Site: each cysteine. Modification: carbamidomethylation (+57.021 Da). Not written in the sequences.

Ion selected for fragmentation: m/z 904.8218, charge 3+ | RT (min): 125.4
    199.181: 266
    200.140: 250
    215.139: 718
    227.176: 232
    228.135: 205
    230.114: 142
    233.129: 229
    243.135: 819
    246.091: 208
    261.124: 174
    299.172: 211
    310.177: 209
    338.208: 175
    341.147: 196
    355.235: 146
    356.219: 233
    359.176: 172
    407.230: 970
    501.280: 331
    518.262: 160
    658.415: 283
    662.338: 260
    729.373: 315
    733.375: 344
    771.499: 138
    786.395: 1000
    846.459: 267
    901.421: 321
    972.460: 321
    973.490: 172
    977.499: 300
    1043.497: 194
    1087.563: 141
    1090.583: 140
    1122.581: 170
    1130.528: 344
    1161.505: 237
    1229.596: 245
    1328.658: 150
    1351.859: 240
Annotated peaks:
mz,ion
215.139,a2
243.135,b2
299.172,int. LAN
310.177,y2
338.208,b3-H2O
356.219,b3
407.230,y3
518.262,y4-H2O
1087.563,y9-NH3
1122.581,y19 2+
What it could be:
#1 ELILANIVIDDNREVIENLEPYK (90%)
PTMs: none
Elemental formula: C121H198N30O40
Calculated monoisotopic mass: 2711.4382 Da
Error: +2.0 ppm
Intensity explained: 33%
Protein match: Endonuclease MutS2 (mutS, D5RB74)
Organism: Fusobacterium nucleatum
Neutral mass: 2711.444 Da
Stretches of unproven order: E1-L2, A5-E20, Y22-K23

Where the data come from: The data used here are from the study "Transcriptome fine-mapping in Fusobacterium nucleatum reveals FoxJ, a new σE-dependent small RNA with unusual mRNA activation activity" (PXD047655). In terms of species, the sample is from Fusobacterium nucleatum subsp. nucleatum ATCC 23726. Sample details: strain: ATCC 23726; material: cells; genome: NZ_CP028109.1. Protease: trypsin. Spectra from Orbitrap Fusion, fragmentation method HCD.